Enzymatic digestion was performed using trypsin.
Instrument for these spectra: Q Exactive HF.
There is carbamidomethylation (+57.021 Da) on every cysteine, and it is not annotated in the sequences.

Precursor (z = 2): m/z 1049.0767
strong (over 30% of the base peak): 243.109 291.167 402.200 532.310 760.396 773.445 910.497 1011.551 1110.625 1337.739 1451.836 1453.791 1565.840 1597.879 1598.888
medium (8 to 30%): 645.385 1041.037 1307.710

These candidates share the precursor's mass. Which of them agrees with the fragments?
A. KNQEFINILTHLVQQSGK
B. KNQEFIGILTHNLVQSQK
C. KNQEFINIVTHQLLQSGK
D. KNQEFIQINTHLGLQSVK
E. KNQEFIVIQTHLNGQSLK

Which one? C, KNQEFINIVTHQLLQSGK.

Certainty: very strong
Fragment annotation: 243.109 is NQ internal | 291.167 is y3 | 402.200 is y4-NH3 | 532.310 is y5 | 645.385 is y6 | 760.396 is b6 | 773.445 is y7 | 910.497 is y8 | 1011.551 is y9 | 1110.625 is y10 | 1337.739 is y12 | 1565.840 is b13 | 1597.879 is y14 | 1598.888 is y14 M+1